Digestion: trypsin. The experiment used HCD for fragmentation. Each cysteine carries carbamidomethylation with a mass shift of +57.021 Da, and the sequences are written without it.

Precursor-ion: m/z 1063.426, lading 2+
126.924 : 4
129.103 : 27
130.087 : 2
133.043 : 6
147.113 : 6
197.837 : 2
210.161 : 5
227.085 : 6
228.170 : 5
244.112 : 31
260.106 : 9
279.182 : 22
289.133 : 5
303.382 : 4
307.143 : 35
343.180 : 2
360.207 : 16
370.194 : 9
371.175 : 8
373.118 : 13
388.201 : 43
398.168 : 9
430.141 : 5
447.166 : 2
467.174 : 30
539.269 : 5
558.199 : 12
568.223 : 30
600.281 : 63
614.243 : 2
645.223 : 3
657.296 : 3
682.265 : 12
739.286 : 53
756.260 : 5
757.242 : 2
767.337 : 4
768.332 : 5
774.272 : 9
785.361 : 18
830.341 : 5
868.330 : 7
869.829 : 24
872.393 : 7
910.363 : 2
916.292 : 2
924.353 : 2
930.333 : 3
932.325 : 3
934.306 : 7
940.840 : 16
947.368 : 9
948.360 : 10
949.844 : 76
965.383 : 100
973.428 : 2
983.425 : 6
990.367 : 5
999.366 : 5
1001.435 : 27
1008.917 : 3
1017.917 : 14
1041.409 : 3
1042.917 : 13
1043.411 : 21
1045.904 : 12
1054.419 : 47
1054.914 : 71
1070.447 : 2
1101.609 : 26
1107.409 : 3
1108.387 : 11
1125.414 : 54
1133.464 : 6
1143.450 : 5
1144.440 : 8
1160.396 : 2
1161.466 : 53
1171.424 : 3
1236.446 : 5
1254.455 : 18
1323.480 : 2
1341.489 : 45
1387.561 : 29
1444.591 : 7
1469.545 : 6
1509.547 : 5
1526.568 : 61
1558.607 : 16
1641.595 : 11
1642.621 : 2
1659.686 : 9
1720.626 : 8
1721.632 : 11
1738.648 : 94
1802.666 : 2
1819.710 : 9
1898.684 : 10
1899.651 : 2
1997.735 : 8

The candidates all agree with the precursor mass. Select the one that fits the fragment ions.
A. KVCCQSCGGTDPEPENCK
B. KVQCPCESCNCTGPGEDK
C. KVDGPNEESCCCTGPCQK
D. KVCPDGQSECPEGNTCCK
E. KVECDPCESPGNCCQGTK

Candidate D.

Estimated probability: 0.99
Fragment assignments: 147.113 y1+ | 307.143 y2+ | 467.174 y3+ | 568.223 y4+ | 682.265 y5+ | 739.286 y6+ | 868.330 y7+ | 965.383 y8+ | 1125.414 y9+ | 1254.455 y10+ | 1341.489 y11+ | 1469.545 y12+ | 1526.568 y13+ | 1641.595 y14+ | 1738.648 y15+ | 869.829 y15++ | 1898.684 y16+ | 949.844 y16++ | 1997.735 y17+ | 228.170 b2+ | 388.201 b3+ | 600.281 b5+ | 657.296 b6+ | 785.361 b7+ | 872.393 b8+ | 1001.435 b9+ | 1161.466 b10+ | 1387.561 b12+ | 1444.591 b13+ | 1659.686 b15+ | 830.341 b15++ | 1819.710 b16+ | 910.363 b16++ | 990.367 b17++ | 129.103 y1-H2O+ | 130.087 y1-NH3+ | 289.133 y2-H2O+ | 947.368 y8-H2O+ | 948.360 y8-NH3+ | 1107.409 y9-H2O+ | 1108.387 y9-NH3+ | 1236.446 y10-H2O+ | 1323.480 y11-H2O+ | 1509.547 y13-NH3+ | 1720.626 y15-H2O+ | 1721.632 y15-NH3+ | 940.840 y16-H2O++ | 210.161 b2-H2O+ | 370.194 b3-H2O+ | 371.175 b3-NH3+ | 768.332 b7-NH3+ | 983.425 b9-H2O+ | 1143.450 b10-H2O+ | 1144.440 b10-NH3+ | 1802.666 b16-NH3+ | 360.207 a3+ | 1054.419 parent-H2O++ | 1054.914 parent-NH3++ | 260.106 int VC | 373.118 int CPD | 398.168 int PDGQ | 430.141 int CPDG | 614.243 int PDGQSE | 133.043 Imm-C(cam)